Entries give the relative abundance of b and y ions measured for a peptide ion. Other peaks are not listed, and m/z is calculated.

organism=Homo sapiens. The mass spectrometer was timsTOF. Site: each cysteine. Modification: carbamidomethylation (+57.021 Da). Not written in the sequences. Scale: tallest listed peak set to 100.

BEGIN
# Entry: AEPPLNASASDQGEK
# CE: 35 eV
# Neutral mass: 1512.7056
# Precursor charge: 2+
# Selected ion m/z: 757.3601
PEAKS
m=201.087;h=81 = b(2)
m=276.155;h=60 = y(2)
m=395.193;h=44 = b(4)
m=461.235;h=48 = y(4)
m=508.277;h=53 = b(5)
m=622.320;h=27 = b(6)
m=663.294;h=60 = y(6)
m=693.357;h=100 = b(7)
m=734.332;h=96 = y(7)
m=780.389;h=43 = b(8)
m=821.364;h=54 = y(8)
m=851.426;h=43 = b(9)
m=892.401;h=57 = y(9)
m=1006.444;h=85 = y(10)
m=1053.485;h=46 = b(11)
m=1119.528;h=55 = y(11)
m=1216.580;h=54 = y(12)
m=1238.565;h=46 = b(13)
m=1313.633;h=26 = y(13)
END

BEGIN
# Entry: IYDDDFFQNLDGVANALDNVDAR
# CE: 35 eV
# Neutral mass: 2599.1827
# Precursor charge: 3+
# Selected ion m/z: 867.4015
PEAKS
m=246.156;h=81 = y(2)
m=277.155;h=63 = b(2)
m=361.183;h=22 = y(3)
m=401.706;h=41 = y(7)++
m=460.251;h=31 = y(4)
m=494.246;h=79 = y(9)++
m=507.209;h=56 = b(4)
m=529.765;h=85 = y(10)++
m=574.294;h=21 = y(5)
m=607.810;h=59 = y(12)++
m=622.235;h=63 = b(5)
m=689.321;h=86 = y(6)
m=769.304;h=67 = b(6)
m=778.887;h=42 = y(15)++
m=802.405;h=100 = y(7)
m=842.916;h=18 = y(16)++
m=873.442;h=42 = y(8)
m=916.372;h=45 = b(7)
m=987.485;h=40 = y(9)
m=1044.431;h=25 = b(8)
m=1047.498;h=49 = y(19)++
m=1058.522;h=66 = y(10)
m=1157.591;h=28 = y(11)
m=1158.474;h=42 = b(9)
m=1214.612;h=27 = y(12)
m=1244.057;h=43 = y(22)++
m=1329.639;h=46 = y(13)
m=1386.585;h=25 = b(11)
m=1443.606;h=32 = b(12)
m=1542.675;h=16 = b(13)
END

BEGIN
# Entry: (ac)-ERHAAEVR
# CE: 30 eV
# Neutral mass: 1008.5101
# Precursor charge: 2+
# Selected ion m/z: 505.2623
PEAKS
m=274.187;h=94 = y(2)
m=403.230;h=100 = y(3)
m=474.267;h=78 = y(4)
m=536.258;h=73 = b(4)
m=607.295;h=49 = b(5)
m=736.337;h=22 = b(6)
m=835.406;h=20 = b(7)
END

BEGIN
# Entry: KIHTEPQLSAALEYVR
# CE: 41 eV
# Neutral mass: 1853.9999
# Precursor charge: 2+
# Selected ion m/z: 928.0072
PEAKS
m=379.245;h=100 = b(3)
m=609.336;h=43 = b(5)
m=821.452;h=34 = y(7)
m=1105.600;h=34 = b(10)
m=1176.637;h=81 = b(11)
m=1246.679;h=46 = y(11)
m=1375.722;h=41 = y(12)
END

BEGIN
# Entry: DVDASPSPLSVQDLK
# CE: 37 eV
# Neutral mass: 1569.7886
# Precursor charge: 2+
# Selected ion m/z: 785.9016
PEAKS
m=215.103;h=40 = b(2)
m=330.130;h=94 = b(3)
m=375.224;h=30 = y(3)
m=401.167;h=74 = b(4)
m=488.199;h=58 = b(5)
m=503.282;h=79 = y(4)
m=585.251;h=37 = b(6)
m=602.351;h=51 = y(5)
m=672.284;h=36 = b(7)
m=689.383;h=51 = y(6)
m=769.336;h=48 = b(8)
m=802.467;h=57 = y(7)
m=882.420;h=21 = b(9)
m=899.520;h=39 = y(8)
m=986.552;h=19 = y(9)
m=1068.521;h=51 = b(11)
m=1083.604;h=100 = y(10)
m=1170.636;h=30 = y(11)
m=1241.674;h=19 = y(12)
m=1311.606;h=29 = b(13)
m=1356.701;h=24 = y(13)
END

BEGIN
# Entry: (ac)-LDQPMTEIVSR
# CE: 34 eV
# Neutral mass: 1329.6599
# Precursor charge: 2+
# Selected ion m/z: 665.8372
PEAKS
m=262.151;h=16 = y(2)
m=271.129;h=24 = b(2)
m=361.219;h=34 = y(3)
m=399.187;h=28 = b(3)
m=474.303;h=10 = y(4)
m=496.240;h=13 = b(4)
m=603.346;h=14 = y(5)
m=704.394;h=18 = y(6)
m=835.434;h=19 = y(7)
m=932.487;h=100 = y(8)
m=970.455;h=15 = b(8)
m=1060.546;h=22 = y(9)
m=1069.523;h=11 = b(9)
m=1175.573;h=15 = y(10)
END

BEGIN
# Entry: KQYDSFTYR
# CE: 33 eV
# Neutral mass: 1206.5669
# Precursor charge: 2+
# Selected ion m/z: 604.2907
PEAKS
m=257.161;h=32 = b(2)
m=420.224;h=48 = b(3)
m=439.230;h=15 = y(3)
m=535.251;h=28 = b(4)
m=586.298;h=26 = y(4)
m=622.283;h=22 = b(5)
m=673.330;h=46 = y(5)
m=769.352;h=26 = b(6)
m=788.357;h=29 = y(6)
m=870.399;h=14 = b(7)
m=951.421;h=100 = y(7)
m=1033.463;h=20 = b(8)
m=1079.479;h=96 = y(8)
END

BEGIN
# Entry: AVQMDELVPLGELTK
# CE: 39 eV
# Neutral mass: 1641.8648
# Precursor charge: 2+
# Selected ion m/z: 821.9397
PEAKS
m=248.160;h=5 = y(2)
m=299.171;h=23 = b(3)
m=361.245;h=7 = y(3)
m=430.212;h=4 = b(4)
m=490.287;h=8 = y(4)
m=545.239;h=4 = b(5)
m=547.309;h=16 = y(5)
m=660.393;h=3 = y(6)
m=674.281;h=8 = b(6)
m=757.445;h=100 = y(7)
m=787.365;h=19 = b(7)
m=856.514;h=4 = y(8)
m=886.434;h=15 = b(8)
m=969.598;h=10 = y(9)
m=983.487;h=3 = b(9)
m=1096.571;h=2 = b(10)
m=1098.641;h=9 = y(10)
m=1213.667;h=6 = y(11)
m=1344.708;h=5 = y(12)
m=1472.766;h=2 = y(13)
END

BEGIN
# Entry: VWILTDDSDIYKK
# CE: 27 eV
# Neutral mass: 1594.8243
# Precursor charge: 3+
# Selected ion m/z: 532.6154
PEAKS
m=275.208;h=25 = y(2)
m=286.155;h=45 = b(2)
m=399.239;h=33 = b(3)
m=438.271;h=28 = y(3)
m=492.238;h=21 = y(8)++
m=542.761;h=48 = y(9)++
m=551.355;h=18 = y(4)
m=599.304;h=46 = y(10)++
m=655.846;h=100 = y(11)++
m=666.382;h=13 = y(5)
m=728.398;h=16 = b(6)
m=748.885;h=57 = y(12)++
m=753.414;h=11 = y(6)
m=868.441;h=37 = y(7)
m=930.457;h=14 = b(8)
m=983.468;h=16 = y(8)
m=1084.516;h=29 = y(9)
m=1197.600;h=14 = y(10)
END

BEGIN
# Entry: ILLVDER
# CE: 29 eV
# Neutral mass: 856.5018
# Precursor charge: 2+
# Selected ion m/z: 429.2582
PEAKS
m=227.175;h=29 = b(2)
m=304.162;h=100 = y(2)
m=340.259;h=11 = b(3)
m=419.188;h=41 = y(3)
m=518.257;h=35 = y(4)
m=554.355;h=26 = b(5)
m=631.341;h=46 = y(5)
m=744.425;h=52 = y(6)
END

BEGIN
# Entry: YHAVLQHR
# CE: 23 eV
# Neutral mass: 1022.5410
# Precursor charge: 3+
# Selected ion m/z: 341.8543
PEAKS
m=301.130;h=22 = b(2)
m=312.178;h=30 = y(2)
m=372.167;h=30 = b(3)
m=430.746;h=40 = y(7)++
m=440.236;h=100 = y(3)
m=471.235;h=23 = b(4)
m=553.320;h=20 = y(4)
m=584.319;h=18 = b(5)
m=652.389;h=31 = y(5)
m=723.426;h=41 = y(6)
END

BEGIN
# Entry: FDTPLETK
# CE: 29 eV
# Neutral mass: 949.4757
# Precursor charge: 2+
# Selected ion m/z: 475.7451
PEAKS
m=248.160;h=21 = y(2)
m=263.103;h=18 = b(2)
m=364.150;h=13 = b(3)
m=377.203;h=20 = y(3)
m=490.287;h=13 = y(4)
m=574.287;h=21 = b(5)
m=587.340;h=31 = y(5)
m=688.388;h=100 = y(6)
m=803.415;h=30 = y(7)
END

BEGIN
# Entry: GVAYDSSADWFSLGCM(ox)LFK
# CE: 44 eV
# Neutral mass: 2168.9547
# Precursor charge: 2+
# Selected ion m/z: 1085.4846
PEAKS
m=228.134;h=88 = b(3)
m=294.181;h=85 = y(2)
m=391.198;h=58 = b(4)
m=751.326;h=79 = b(8)
m=771.353;h=35 = y(6)
m=884.437;h=100 = y(7)
m=971.469;h=62 = y(8)
m=1118.537;h=30 = y(9)
m=1199.500;h=28 = b(11)
END